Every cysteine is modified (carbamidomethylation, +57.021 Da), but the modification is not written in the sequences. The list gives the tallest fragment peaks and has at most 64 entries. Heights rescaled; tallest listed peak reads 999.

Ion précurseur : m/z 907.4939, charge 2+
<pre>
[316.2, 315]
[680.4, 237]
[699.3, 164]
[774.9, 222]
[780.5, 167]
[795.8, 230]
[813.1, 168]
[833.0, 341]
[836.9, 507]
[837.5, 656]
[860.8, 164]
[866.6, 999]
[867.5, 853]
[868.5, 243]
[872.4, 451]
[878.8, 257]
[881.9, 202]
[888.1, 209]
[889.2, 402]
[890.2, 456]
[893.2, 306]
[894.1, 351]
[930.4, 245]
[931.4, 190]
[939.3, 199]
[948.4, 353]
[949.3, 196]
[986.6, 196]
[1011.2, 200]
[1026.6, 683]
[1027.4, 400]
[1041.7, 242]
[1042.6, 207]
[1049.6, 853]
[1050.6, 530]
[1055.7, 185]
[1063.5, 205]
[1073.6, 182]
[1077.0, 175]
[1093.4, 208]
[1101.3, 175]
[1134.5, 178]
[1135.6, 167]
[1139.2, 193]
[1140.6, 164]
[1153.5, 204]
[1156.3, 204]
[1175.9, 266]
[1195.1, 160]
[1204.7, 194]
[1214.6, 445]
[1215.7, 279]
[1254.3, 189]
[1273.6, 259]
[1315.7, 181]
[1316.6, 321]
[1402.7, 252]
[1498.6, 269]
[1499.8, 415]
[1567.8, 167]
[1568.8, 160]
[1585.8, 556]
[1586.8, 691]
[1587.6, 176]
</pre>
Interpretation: SLVAQTSTCPNLILSPL
Confidence: 90%
Mass error: +4.2 ppm | Matched intensity: 26% | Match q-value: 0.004
Labelled peaks:
ion	m/z
y8	866.6
y9	1026.6
b15	1585.8
y11	1214.6
y9 isotope	1027.4
b9	948.4
y3	316.2
y11 isotope	1215.7
b14	1498.6
b9-H2O	930.4
b9 isotope	949.3
y12	1315.7
b15-H2O	1567.8

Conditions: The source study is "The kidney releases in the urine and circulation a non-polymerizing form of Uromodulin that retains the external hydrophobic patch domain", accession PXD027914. The sample was prepared from Homo sapiens. Proteolytic enzyme: chymotrypsin. MS/MS fragmentation: CID. The fragment scans are low resolution (about ±0.5 m/z).